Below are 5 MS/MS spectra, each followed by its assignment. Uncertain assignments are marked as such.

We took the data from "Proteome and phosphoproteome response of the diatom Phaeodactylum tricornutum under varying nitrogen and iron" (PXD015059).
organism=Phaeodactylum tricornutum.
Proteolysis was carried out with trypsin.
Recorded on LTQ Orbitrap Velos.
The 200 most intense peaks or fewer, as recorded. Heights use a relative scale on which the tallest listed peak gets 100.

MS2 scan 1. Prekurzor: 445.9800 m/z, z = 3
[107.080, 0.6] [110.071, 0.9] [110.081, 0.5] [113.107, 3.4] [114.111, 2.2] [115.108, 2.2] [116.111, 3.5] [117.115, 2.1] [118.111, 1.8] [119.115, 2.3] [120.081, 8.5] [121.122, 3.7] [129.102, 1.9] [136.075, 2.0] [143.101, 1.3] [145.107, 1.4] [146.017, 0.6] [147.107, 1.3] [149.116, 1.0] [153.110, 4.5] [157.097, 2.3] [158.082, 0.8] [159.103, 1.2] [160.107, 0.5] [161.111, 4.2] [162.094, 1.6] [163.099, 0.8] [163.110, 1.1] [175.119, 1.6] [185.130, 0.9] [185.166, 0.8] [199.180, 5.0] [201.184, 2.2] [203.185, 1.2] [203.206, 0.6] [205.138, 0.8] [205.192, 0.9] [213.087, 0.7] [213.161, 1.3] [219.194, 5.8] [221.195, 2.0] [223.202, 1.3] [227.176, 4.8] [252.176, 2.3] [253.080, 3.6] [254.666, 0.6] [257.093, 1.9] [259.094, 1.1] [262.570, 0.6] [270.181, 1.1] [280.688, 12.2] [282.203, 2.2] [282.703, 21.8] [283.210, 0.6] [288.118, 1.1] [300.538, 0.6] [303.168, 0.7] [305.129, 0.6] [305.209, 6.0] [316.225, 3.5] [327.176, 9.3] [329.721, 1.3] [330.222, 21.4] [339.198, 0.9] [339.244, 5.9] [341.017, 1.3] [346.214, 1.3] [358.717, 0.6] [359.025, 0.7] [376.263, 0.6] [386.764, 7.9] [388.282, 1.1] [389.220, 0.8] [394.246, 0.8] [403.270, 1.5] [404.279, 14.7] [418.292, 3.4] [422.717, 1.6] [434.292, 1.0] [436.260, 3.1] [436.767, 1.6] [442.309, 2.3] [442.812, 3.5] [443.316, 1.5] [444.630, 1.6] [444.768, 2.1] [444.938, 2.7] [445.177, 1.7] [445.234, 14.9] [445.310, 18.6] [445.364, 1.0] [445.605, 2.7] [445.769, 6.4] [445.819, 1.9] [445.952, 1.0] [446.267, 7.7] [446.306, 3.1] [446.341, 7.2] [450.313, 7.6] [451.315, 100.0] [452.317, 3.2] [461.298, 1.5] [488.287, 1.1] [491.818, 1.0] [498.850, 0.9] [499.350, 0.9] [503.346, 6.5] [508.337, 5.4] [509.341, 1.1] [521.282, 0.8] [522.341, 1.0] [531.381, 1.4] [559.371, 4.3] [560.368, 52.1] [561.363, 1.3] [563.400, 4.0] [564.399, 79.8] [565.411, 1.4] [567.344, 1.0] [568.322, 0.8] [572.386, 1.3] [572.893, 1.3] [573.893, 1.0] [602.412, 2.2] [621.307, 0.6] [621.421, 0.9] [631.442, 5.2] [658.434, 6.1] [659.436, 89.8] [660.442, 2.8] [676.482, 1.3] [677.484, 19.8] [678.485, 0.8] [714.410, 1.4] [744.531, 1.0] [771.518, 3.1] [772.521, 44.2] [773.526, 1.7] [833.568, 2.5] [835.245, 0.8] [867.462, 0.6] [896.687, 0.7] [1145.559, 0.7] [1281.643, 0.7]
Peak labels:
113.107 tag reporter
114.111 tag reporter
115.108 tag reporter
116.111 tag reporter
117.115 tag reporter
118.111 tag reporter
119.115 tag reporter
121.122 tag reporter
129.102 int(VG-CO)
157.097 int(VG)
199.180 int(IL-CO)
227.176 int(IL)
270.181 int(GVI)
282.703 y2^2+
305.209 cleaved tag
339.244 y3^2+
404.279 b1
434.292 y1-NH3
451.315 y1
452.317 y1 isotope
503.346 b2
560.368 b3
564.399 y2
631.442 a4
659.436 b4
660.442 b4 isotope
677.484 y3
678.485 y3 isotope
772.521 b5
773.526 b5 isotope
833.568 y5
Possible identities:
1. [+304.2054]-VVGVILK[+304.2054] | probable

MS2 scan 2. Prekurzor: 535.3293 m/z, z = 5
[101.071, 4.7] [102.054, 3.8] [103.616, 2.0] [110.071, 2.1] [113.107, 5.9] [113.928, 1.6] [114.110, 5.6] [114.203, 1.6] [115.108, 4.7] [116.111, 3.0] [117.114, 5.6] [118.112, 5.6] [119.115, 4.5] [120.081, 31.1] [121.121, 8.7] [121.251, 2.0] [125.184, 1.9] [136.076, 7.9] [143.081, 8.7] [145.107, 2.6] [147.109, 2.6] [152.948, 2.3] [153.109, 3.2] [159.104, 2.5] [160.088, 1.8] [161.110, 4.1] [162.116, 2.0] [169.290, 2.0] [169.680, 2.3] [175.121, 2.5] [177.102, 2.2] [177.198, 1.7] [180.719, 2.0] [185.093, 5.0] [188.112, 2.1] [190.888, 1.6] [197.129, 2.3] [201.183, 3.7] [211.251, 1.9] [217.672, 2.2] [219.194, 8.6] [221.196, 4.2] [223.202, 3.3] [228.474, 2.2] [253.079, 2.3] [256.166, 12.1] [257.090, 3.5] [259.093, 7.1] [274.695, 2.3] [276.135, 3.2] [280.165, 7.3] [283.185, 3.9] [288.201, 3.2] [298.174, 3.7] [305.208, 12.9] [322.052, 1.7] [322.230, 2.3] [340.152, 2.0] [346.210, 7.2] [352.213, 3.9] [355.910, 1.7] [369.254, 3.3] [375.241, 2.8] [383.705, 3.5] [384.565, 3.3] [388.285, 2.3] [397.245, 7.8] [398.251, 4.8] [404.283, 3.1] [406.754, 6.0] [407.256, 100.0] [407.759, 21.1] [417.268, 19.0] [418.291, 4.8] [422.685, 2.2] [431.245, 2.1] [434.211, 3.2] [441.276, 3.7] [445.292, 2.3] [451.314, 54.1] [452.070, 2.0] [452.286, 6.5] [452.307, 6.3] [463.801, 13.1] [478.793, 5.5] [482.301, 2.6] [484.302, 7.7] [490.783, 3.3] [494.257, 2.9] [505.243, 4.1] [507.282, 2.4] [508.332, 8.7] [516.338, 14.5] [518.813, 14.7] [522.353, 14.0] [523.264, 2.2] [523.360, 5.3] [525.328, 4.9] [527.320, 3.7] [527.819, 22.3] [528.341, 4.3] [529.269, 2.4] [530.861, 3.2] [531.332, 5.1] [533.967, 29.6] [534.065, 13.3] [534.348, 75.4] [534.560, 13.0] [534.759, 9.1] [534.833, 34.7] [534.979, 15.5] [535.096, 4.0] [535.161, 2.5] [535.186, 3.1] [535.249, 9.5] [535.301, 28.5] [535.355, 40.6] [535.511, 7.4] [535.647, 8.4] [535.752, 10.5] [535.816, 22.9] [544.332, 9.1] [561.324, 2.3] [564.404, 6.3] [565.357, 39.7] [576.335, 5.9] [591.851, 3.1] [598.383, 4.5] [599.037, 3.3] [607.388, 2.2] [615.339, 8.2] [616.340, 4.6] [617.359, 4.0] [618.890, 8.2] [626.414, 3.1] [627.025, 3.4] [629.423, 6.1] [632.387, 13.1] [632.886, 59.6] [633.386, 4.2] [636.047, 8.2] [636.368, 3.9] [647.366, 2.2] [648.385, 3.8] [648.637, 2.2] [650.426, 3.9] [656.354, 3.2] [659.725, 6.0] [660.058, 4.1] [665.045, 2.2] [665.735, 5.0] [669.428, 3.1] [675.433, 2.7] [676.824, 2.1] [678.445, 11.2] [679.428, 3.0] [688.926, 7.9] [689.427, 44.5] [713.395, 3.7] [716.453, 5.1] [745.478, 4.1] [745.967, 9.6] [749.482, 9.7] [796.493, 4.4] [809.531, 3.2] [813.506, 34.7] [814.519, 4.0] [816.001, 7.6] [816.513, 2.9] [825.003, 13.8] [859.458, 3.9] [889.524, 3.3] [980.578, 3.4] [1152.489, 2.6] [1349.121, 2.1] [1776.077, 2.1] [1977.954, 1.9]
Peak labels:
101.071 imm. Q
102.054 imm. E
113.107 tag reporter
114.110 tag reporter
115.108 tag reporter
116.111 tag reporter
117.114 tag reporter
118.112 tag reporter
119.115 tag reporter
121.121 tag reporter
280.165 int(SPI-H2O)
283.185 y2^2+
298.174 int(SPI)
305.208 cleaved tag
369.254 b1^2+
375.241 y4^2+
451.314 y1
484.302 b3^2+
518.813 b4-H2O^2+
527.819 b4^2+
565.357 y2
576.335 b5^2+
591.851 y8^2+
632.886 b6^2+
633.386 b6^2+ isotope
648.385 y9^2+
678.445 y3
689.427 b7^2+
745.967 b8^2+
749.482 y4
796.493 b9^2+
816.001 b10-H2O^2+
825.003 b10^2+
889.524 b11-H2O^2+
Possible identities:
1. [+304.2054]-K[+304.2054]TESPIILTGFQALNK[+304.2054] | secure

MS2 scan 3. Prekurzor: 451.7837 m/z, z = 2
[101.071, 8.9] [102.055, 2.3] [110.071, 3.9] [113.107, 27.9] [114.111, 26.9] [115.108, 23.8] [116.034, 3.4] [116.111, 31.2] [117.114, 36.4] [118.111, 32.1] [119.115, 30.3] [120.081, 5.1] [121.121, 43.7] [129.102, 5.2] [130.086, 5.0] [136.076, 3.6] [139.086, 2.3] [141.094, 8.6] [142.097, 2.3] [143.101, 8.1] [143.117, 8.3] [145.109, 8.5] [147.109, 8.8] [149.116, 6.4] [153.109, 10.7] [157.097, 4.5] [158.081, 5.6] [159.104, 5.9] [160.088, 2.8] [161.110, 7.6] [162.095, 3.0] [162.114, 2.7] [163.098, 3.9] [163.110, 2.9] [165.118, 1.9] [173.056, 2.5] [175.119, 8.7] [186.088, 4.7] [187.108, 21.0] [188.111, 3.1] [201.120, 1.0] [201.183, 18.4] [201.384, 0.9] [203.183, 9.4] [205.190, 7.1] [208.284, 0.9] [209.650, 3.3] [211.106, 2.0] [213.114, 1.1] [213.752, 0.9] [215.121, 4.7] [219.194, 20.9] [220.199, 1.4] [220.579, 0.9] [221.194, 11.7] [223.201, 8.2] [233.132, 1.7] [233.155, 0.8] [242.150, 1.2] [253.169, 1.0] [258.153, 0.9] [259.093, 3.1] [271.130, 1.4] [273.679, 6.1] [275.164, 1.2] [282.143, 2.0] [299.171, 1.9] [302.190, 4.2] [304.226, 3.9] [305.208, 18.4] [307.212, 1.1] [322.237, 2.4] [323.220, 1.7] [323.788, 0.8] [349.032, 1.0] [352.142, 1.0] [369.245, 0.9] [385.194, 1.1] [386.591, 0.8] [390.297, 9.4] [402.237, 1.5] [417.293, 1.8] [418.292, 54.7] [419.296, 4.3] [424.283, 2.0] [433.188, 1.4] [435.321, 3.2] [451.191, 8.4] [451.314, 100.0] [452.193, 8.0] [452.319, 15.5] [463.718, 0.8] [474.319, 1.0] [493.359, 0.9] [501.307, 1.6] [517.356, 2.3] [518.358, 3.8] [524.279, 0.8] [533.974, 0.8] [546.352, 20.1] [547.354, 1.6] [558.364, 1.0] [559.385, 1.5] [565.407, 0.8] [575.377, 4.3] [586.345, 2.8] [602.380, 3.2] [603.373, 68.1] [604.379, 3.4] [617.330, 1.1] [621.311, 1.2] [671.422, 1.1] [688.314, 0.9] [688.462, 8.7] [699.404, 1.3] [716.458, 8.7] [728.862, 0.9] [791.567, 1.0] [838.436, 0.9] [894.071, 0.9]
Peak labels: no ion series assigned
Possible identities: no reliable match

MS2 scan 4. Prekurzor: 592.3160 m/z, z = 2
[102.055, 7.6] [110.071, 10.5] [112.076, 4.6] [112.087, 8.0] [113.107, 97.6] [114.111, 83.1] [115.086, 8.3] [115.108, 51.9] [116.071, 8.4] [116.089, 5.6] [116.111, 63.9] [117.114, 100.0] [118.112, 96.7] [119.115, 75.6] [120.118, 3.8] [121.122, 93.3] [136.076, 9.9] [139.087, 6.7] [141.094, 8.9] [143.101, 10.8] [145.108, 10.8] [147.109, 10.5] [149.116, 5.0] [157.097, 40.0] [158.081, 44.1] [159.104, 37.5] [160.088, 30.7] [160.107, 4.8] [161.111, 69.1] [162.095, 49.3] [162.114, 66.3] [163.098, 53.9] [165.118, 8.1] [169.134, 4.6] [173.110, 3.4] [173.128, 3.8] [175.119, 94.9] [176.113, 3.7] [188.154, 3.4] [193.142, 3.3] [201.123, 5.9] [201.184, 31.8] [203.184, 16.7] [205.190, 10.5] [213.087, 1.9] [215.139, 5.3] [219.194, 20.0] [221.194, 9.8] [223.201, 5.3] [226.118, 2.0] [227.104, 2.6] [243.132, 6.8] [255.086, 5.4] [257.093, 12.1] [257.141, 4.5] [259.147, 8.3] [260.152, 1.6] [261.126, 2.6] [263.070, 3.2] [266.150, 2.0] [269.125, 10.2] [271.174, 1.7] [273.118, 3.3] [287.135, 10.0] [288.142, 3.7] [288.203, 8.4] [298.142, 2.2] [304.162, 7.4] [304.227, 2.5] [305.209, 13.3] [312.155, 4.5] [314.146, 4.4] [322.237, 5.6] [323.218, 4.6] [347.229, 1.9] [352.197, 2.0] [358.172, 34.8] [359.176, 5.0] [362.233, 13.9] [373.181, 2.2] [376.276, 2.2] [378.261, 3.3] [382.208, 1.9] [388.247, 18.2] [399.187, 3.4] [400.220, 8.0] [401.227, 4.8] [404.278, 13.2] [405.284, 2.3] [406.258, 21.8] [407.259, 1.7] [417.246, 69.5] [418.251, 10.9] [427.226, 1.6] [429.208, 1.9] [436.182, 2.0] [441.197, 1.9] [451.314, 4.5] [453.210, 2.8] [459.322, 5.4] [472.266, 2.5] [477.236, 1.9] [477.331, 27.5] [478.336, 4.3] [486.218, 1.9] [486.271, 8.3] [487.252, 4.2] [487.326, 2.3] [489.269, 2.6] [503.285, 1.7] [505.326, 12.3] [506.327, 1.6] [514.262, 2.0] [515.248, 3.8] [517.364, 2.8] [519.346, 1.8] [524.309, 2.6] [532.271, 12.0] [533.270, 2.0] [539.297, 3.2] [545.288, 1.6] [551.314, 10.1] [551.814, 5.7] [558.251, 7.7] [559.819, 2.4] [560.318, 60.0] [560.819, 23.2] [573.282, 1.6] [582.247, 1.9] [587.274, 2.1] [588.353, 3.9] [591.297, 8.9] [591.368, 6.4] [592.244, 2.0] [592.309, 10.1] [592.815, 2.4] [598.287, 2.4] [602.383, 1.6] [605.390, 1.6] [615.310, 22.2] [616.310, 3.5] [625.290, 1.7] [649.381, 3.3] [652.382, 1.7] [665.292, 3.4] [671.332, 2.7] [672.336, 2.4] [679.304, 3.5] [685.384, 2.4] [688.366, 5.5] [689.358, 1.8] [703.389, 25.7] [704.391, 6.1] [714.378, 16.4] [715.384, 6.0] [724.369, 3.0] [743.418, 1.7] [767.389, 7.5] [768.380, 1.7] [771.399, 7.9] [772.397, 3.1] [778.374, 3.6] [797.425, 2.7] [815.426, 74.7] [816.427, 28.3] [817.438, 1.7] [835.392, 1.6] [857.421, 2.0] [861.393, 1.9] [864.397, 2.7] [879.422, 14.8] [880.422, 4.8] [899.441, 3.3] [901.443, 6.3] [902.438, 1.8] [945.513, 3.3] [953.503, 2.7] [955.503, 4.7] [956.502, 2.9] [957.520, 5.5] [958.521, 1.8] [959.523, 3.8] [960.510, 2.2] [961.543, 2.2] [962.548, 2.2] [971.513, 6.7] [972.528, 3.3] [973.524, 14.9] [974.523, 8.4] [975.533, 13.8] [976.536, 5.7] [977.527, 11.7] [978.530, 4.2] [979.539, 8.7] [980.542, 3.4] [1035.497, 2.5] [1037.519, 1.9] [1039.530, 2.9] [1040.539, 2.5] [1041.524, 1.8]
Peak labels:
102.055 imm. E
112.087 imm. R-NH3
113.107 tag reporter
114.111 tag reporter
115.108 tag reporter
116.111 tag reporter
117.114 tag reporter
118.112 tag reporter
119.115 tag reporter
120.118 tag reporter
121.122 tag reporter
175.119 y1
287.135 y2-NH3
304.162 y2
305.209 cleaved tag
378.261 a1
400.220 y3-NH3
406.258 b1
407.259 b1 isotope
417.246 y3
418.251 y3 isotope
477.331 a2
478.336 a2 isotope
487.326 b2-H2O
505.326 b2
506.327 b2 isotope
514.262 y4-H2O
515.248 y4-NH3
532.271 y4
533.270 y4 isotope
560.318 p-CH4SO^2+
560.819 p-CH4SO^2+ isotope
615.310 y5-CH4SO
616.310 y5-CH4SO isotope
679.304 y5
703.389 b4-CH4SO
704.391 b4-CH4SO isotope
714.378 y6-CH4SO
715.384 y6-CH4SO isotope
767.389 b4
778.374 y6
945.513 b6-CH4SO
Possible identities:
1. [+304.2054]-TVM[+15.9949]DLER | probable

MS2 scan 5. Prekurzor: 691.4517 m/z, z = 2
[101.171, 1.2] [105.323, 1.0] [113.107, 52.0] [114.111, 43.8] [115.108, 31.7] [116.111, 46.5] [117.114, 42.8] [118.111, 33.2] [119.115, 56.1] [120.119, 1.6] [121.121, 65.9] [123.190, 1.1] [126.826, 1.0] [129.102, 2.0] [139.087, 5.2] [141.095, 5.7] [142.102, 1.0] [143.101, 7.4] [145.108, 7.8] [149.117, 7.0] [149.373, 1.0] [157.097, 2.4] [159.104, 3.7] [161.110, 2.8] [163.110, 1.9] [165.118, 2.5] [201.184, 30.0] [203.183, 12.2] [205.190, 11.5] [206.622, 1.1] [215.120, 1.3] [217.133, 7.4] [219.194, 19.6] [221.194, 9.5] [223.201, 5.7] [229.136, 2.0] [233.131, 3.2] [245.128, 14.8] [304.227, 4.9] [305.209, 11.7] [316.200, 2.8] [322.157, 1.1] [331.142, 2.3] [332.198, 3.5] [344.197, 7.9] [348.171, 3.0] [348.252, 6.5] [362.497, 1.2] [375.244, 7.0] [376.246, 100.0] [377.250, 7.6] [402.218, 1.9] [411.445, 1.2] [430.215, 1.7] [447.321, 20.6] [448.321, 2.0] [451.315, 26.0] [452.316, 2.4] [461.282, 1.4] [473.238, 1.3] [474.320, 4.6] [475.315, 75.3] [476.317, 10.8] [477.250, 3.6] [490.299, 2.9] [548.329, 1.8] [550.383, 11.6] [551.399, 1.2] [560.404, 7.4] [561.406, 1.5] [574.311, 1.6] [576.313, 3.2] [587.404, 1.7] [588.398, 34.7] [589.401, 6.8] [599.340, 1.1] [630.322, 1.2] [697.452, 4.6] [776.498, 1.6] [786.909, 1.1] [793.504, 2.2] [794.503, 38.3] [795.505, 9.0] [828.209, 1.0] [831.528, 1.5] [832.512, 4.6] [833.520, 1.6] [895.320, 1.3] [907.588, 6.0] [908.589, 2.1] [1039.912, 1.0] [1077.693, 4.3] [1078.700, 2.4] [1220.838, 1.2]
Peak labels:
113.107 tag reporter
114.111 tag reporter
115.108 tag reporter
116.111 tag reporter
117.114 tag reporter
118.111 tag reporter
119.115 tag reporter
120.119 tag reporter
121.121 tag reporter
217.133 int(PF-CO)
245.128 int(PF)
305.209 cleaved tag
344.197 int(PFV)
348.252 a1
376.246 b1
377.250 b1 isotope
447.321 a2
448.321 a2 isotope
451.315 y1
452.316 y1 isotope
475.315 b2
476.317 b2 isotope
550.383 y2
560.404 a3
561.406 a3 isotope
588.398 b3
589.401 b3 isotope
697.452 y3
794.503 y4
795.505 y4 isotope
832.512 b5
833.520 b5 isotope
907.588 y5
908.589 y5 isotope
Possible identities:
1. [+304.2054]-AVIPFVK[+304.2054] | probable